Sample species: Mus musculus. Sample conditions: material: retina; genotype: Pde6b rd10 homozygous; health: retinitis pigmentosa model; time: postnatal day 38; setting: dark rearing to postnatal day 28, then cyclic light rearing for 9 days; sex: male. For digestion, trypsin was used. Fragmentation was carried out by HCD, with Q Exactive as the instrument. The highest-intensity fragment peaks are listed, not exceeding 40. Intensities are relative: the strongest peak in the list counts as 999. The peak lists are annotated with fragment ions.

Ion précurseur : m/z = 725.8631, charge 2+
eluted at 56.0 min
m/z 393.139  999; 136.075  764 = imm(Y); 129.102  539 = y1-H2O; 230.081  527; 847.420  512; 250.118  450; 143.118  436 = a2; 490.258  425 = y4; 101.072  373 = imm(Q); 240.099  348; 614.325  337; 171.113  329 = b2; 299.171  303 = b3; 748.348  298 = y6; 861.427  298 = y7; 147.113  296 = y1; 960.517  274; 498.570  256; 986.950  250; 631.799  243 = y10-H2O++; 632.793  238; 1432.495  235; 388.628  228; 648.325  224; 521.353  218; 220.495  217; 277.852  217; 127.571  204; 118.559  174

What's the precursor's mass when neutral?
With 1.00728 as the proton mass, (m/z − 1.00728) × 2 = 1449.712 Da.

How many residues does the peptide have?
12 amino acid residues.

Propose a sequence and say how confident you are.
AVQQYLEETQNK
How sure: 99%